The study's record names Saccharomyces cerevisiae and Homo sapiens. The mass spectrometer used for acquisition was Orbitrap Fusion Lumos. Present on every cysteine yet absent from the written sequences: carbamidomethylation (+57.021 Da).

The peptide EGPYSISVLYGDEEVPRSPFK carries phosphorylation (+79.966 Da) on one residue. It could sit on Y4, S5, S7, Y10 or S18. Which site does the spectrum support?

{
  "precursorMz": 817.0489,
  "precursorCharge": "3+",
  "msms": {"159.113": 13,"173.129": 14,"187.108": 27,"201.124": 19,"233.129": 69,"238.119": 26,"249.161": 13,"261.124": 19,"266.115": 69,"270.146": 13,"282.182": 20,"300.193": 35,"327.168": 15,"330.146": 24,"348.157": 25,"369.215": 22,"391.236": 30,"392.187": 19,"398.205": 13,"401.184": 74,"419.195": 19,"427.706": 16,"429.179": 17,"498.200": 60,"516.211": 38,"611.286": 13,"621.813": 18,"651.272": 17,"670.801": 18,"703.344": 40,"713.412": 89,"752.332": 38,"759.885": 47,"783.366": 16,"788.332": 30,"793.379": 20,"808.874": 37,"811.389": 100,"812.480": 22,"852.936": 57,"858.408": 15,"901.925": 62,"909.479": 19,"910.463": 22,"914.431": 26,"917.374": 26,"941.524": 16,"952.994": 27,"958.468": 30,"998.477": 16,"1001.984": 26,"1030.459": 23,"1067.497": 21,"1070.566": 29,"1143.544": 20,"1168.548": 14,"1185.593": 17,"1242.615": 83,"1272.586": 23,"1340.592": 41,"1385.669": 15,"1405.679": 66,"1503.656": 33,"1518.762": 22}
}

The site is S18, and the peptide is written EGPYSISVLYGDEEVPRS(ph)PFK. y11 2+ at 670.801, y7 at 910.463 and y11 at 1340.592 can be explained by S18 but not by Y10. y12 2+ at 752.332, y13 2+ at 808.874 and y11 at 1340.592: consistent with S18, not with S7. A modification at S18 accounts for y12 2+ at 752.332, y15 2+ at 901.925 and y11 at 1340.592, whereas one at S5 does not.

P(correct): 99%
Identified fragments:
| m/z | ion |
|---|---|
| 159.113 | int(SV-CO) |
| 173.129 | int(SI-CO) |
| 187.108 | int(SV) |
| 201.124 | int(SI) |
| 233.129 | int(PY-CO) |
| 261.124 | int(PY) |
| 266.115 | b3-H2O |
| 282.182 | int(ISV-H2O) |
| 300.193 | int(ISV) |
| 330.146 | int(PYS-H2O) |
| 348.157 | int(PYS) |
| 391.236 | y3 |
| 429.179 | b4-H2O |
| 516.211 | b5-H2O |
| 621.813 | y11-H3PO4 2+ |
| 670.801 | y11 2+ |
| 703.344 | y12-H3PO4 2+ |
| 713.412 | y6-H3PO4 |
| 752.332 | y12 2+ |
| 759.885 | y13-H3PO4 2+ |
| 793.379 | y6-H2O |
| 808.874 | y13 2+ |
| 811.389 | y6 |
| 812.480 | y7-H3PO4 |
| 852.936 | y15-H3PO4 2+ |
| 858.408 | y14 2+ |
| 901.925 | y15 2+ |
| 909.479 | y16-H3PO4 2+ |
| 910.463 | y7 |
| 941.524 | y8-H3PO4 |
| 952.994 | y17-H3PO4 2+ |
| 958.468 | y16 2+ |
| 1001.984 | y17 2+ |
| 1070.566 | y9-H3PO4 |
| 1168.548 | y9 |
| 1185.593 | y10-H3PO4 |
| 1242.615 | y11-H3PO4 |
| 1340.592 | y11 |
| 1405.679 | y12-H3PO4 |
| 1503.656 | y12 |
| 1518.762 | y13-H3PO4 |